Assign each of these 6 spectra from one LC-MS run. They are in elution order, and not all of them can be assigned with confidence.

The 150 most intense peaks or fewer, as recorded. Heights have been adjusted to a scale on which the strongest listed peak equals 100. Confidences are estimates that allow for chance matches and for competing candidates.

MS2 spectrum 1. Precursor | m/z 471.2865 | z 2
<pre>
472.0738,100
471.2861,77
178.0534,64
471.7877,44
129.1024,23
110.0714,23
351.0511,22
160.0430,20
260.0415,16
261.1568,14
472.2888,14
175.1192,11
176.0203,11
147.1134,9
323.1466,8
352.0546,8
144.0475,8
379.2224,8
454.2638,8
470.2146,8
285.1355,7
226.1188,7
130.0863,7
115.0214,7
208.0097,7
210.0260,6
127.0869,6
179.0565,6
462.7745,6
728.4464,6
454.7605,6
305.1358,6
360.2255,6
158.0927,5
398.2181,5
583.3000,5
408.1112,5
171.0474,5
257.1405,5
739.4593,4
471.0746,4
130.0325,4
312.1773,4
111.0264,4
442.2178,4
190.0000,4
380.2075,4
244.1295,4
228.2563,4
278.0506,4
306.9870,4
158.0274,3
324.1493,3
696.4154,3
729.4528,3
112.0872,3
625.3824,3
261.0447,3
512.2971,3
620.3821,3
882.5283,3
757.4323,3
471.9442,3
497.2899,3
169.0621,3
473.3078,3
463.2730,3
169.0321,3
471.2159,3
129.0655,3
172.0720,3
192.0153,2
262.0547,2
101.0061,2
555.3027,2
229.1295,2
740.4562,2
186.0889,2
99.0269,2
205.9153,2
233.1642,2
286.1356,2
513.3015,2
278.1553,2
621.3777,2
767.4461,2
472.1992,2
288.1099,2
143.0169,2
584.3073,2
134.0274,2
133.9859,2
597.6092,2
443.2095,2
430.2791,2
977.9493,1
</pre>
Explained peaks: none made
Sequence: no reliable match
Precursor neutral mass: 940.558 Da

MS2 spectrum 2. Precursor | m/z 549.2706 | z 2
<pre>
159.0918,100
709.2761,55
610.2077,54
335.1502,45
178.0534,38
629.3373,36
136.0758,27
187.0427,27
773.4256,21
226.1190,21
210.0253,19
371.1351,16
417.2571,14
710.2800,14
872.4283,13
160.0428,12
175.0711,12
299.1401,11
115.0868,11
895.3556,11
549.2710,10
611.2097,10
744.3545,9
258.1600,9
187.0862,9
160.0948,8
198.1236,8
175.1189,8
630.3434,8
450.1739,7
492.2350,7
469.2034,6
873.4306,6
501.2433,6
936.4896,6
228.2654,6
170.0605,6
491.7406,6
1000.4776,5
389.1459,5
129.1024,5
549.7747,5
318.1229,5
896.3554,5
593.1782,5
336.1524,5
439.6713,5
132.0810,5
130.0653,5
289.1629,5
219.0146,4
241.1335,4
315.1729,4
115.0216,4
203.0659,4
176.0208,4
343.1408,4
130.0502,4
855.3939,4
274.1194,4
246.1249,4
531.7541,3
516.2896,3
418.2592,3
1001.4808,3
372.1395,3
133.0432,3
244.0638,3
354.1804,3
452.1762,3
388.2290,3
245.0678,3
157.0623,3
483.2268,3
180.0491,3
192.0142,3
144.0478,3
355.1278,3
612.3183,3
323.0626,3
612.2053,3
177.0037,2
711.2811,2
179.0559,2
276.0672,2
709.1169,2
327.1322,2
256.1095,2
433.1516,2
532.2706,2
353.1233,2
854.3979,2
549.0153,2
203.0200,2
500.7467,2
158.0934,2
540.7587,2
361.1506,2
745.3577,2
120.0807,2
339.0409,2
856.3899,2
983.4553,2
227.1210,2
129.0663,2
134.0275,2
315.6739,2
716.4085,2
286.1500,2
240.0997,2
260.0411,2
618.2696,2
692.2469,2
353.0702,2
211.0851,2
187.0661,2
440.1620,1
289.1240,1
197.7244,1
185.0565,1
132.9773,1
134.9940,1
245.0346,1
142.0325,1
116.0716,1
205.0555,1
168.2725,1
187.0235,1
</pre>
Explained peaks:
417.2571 → y3 +NRK
629.3373 → y5 +PD
315.1729 → y5++
744.3545 → y6 +D
872.4283 → y7 +Q
1000.4776 → y8 +Q
500.7467 → y8++
226.1190 → b2 +PQ
354.1804 → b3 +Q
469.2034 → b4 +D
129.1024 → y1-H2O
612.3183 → y5-NH3
854.3979 → y7-H2O
855.3939 → y7-NH3
983.4553 → y8-NH3
491.7406 → y8-H2O++
492.2350 → y8-NH3++
452.1762 → b4-NH3
198.1236 → a2
540.7587 → precursor-NH3++
549.2710 → precursor++
227.1210 → b2 isotope
315.6739 → y5++ isotope
418.2592 → y3 isotope
549.7747 → precursor++ isotope
630.3434 → y5 isotope
745.3577 → y6 isotope
856.3899 → y7-NH3 isotope
873.4306 → y7 isotope
1001.4808 → y8 isotope
Sequence: PQQDPDNRK
Assignment confidence: 98%
Precursor error: +0.5 ppm
Intensity explained: 21%
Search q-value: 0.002
Precursor neutral mass: 1096.527 Da

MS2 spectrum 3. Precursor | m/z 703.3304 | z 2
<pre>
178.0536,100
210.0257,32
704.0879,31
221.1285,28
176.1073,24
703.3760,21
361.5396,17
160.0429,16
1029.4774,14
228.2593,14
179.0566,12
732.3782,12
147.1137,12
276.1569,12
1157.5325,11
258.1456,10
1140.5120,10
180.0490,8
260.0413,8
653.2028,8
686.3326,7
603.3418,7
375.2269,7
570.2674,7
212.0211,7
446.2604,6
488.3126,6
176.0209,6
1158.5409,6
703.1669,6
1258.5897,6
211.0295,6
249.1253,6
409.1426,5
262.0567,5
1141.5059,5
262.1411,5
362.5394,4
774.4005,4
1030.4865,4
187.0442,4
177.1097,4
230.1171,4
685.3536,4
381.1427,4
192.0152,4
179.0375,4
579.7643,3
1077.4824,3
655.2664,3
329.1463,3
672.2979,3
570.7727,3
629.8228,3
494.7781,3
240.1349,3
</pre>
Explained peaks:
147.1137 → y1 +K
276.1569 → y2 +E
375.2269 → y3 +V
488.3126 → y4 +L
603.3418 → y5 +D
732.3782 → y6 +E
1029.4774 → y9 +D(-h2o)EA
1157.5325 → y10 +Q
1258.5897 → y11 +T
249.1253 → b2 +FT
258.1456 → y2-H2O
1140.5120 → y10-NH3
570.2674 → y10-H2O++
221.1285 → a2
570.7727 → y10-H2O++ isotope
1030.4865 → y9 isotope
1141.5059 → y10-NH3 isotope
1158.5409 → y10 isotope
Sequence: FTQD(-h2o)EAEDLVEK
Assignment confidence: 55%
Other possibilities: FTQDE(-h2o)AEDLVEK (prob. 30%)
Precursor neutral mass: 1404.646 Da

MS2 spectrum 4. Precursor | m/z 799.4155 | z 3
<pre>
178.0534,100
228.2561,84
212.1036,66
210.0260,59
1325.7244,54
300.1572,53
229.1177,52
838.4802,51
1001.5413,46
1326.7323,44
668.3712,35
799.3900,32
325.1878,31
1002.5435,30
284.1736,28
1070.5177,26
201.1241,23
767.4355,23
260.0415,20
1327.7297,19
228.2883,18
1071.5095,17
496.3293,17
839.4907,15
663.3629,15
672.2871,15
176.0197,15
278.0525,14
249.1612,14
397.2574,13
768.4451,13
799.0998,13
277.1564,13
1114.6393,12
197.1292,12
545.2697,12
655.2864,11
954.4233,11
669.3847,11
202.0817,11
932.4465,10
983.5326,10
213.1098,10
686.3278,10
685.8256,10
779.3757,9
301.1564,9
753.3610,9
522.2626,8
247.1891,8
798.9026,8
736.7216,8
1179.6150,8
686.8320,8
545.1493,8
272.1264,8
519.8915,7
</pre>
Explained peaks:
284.1736 → y2 +HK
397.2574 → y3 +L
496.3293 → y4 +V
668.3712 → y6 +GD
767.4355 → y7 +V
838.4802 → y8 +A
1001.5413 → y9 +Y
1114.6393 → y10 +I
1325.7244 → y12 +PN
663.3629 → y12++
229.1177 → b2 +ID
300.1572 → b3 +A
1070.5177 → b10
983.5326 → y9-H2O
954.4233 → b9-NH3
201.1241 → a2
197.1292 → int VP
202.0817 → int SN
212.1036 → int PN
249.1612 → int IY-CO
272.1264 → int VGD
277.1564 → int IY
325.1878 → int PNI
768.4451 → y7 isotope
839.4907 → y8 isotope
1002.5435 → y9 isotope
1326.7323 → y12 isotope
1327.7297 → y12 2nd isotope
Sequence: IDAVNEQSNVPNIYAVGDVLHK via the M+1 peak
Assignment confidence: 98%
Intensity explained: 57%
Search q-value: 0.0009
Precursor neutral mass: 2395.225 Da (M+1 peak)

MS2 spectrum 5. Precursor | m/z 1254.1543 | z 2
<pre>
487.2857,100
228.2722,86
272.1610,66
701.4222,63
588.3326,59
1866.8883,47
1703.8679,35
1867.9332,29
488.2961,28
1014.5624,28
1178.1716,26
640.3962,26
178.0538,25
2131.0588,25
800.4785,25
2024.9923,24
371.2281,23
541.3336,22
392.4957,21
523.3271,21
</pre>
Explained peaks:
487.2857 → y5
588.3326 → y6 +T
701.4222 → y7 +L
800.4785 → y8 +V
1866.8883 → y17
272.1610 → b3 +TGL
371.2281 → b4 +V
541.3336 → b6 +LG
640.3962 → b7 +V
523.3271 → b6-H2O
Sequence: TGLVLGVYETESEDNVVLTPTAAK via the M+1 peak
Assignment confidence: 90%
Intensity explained: 58%
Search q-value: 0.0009
Precursor neutral mass: 2506.294 Da (M+1 peak)

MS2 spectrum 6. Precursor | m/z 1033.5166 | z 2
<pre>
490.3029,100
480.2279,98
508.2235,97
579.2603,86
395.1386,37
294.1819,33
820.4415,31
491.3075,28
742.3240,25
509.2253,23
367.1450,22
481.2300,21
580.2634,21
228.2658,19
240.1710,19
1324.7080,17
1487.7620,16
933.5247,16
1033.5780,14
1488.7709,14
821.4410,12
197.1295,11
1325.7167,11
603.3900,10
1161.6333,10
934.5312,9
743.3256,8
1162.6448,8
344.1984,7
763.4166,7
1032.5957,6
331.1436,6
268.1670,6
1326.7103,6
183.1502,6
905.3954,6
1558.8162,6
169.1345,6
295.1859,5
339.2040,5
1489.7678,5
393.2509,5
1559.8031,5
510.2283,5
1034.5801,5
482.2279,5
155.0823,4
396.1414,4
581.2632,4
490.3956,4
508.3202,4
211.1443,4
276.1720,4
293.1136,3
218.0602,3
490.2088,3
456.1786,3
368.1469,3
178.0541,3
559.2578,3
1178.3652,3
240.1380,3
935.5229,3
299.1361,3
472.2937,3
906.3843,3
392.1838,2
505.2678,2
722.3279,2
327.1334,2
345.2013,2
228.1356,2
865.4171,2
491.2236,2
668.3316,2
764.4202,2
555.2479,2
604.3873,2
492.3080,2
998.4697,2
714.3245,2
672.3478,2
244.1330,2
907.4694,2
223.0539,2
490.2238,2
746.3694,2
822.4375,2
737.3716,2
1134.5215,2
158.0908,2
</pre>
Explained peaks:
294.1819 → y2 +FK
393.2509 → y3 +V
490.3029 → y4 +P
603.3900 → y5 +I
763.4166 → y6 +C(cam)
820.4415 → y7 +G
933.5247 → y8 +L
1161.6333 → y10 +EV
1324.7080 → y11 +Y
1487.7620 → y12 +Y
395.1386 → b4
508.2235 → b5 +L
579.2603 → b6 +A
742.3240 → b7 +Y
905.3954 → b8 +Y
276.1720 → y2-H2O
472.2937 → y4-H2O
223.0539 → b2-H2O
490.2088 → b5-H2O
367.1450 → a4
480.2279 → a5
714.3245 → a7
155.0823 → int PG
169.1345 → int PV-CO
183.1502 → int PL-CO
197.1295 → int PV
211.1443 → int PL
218.0602 → int GC(cam)
268.1670 → int GPL
293.1136 → int YE
327.1334 → int YY
331.1436 → int LGC(cam)
339.2040 → int GPLA
344.1984 → int PVF
392.1838 → int YEV
456.1786 → int YYE
505.2678 → int YEVL
555.2479 → int YYEV
295.1859 → y2 isotope
345.2013 → int PVF isotope
368.1469 → a4 isotope
396.1414 → b4 isotope
481.2300 → a5 isotope
491.3075 → y4 isotope
492.3080 → y4 2nd isotope
509.2253 → b5 isotope
510.2283 → b5 2nd isotope
580.2634 → b6 isotope
581.2632 → b6 2nd isotope
743.3256 → b7 isotope
764.4202 → y6 isotope
821.4410 → y7 isotope
822.4375 → y7 2nd isotope
934.5312 → y8 isotope
1162.6448 → y10 isotope
1325.7167 → y11 isotope
1326.7103 → y11 2nd isotope
1488.7709 → y12 isotope
1489.7678 → y12 2nd isotope
Sequence: C(pyrocam)PGPLAYYEVLGC(cam)IPVFK
Assignment confidence: 70%
Precursor neutral mass: 2065.019 Da

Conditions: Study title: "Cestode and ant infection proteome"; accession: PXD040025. The origin of the sample is Temnothorax nylanderi. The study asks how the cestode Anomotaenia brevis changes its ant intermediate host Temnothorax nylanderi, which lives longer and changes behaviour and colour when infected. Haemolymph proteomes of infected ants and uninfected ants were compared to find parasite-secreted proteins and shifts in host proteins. Enzyme used for proteolysis: trypsin. The instrument was Q Exactive HF, and the fragmentation method was HCD.